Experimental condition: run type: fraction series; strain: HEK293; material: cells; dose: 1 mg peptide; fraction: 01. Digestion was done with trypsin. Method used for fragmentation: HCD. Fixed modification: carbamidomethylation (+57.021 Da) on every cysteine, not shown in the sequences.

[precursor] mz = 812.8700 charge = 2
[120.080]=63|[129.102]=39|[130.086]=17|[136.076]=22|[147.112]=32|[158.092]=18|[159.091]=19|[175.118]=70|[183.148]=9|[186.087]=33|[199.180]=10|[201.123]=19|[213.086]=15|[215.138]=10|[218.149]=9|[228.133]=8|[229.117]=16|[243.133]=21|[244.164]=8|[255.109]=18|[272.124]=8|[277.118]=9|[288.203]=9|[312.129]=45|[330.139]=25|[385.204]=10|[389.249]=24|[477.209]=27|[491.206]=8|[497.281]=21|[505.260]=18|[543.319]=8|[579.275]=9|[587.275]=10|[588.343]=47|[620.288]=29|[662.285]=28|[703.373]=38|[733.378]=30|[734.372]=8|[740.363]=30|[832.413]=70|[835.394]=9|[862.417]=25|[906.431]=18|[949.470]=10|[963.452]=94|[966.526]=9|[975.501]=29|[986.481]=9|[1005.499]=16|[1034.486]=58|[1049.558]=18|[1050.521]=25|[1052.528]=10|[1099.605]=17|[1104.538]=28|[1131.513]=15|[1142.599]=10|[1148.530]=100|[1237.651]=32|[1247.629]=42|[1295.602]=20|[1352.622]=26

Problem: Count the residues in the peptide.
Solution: The peptide is 15 residues long.

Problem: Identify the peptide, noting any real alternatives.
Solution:
1. [Carbamyl]-AASGFNAMEDAQTLR (confidence 99%)

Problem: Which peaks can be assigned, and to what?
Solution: {"y(1) +R": 175.118, "y(2) +L": 288.203, "y(3) +T": 389.249, "y(5) +AQ": 588.343, "y(6) +D": 703.373, "y(7) +E": 832.413, "y(8) +M": 963.452, "y(9) +A": 1034.486, "y(10) +N": 1148.530, "y(11) +F": 1295.602, "y(12) +G": 1352.622, "b(2) +[Carbamyl]-AA": 186.087, "b(4) +SG": 330.139, "b(5) +F": 477.209, "b(7) +NA": 662.285, "y(10)-NH3": 1131.513, "b(3)-H2O": 255.109, "b(4)-H2O": 312.129, "a(2)": 158.092, "TL internal": 215.138, "immonium F": 120.080}

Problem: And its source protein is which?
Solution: Annexin A4 (ANXA4, P09525), residues 10 to 24.

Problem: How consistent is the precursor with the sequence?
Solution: The m/z calculates to 812.8728, so the error is -3.5 ppm.

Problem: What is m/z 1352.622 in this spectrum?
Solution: m/z 1352.622: y(12), the last 12 residues (GFNAMEDAQTLR), charge 1+.

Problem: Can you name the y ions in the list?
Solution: y1, y2, y3, y5, y6, y7, y8, y9, y10, y11 and y12.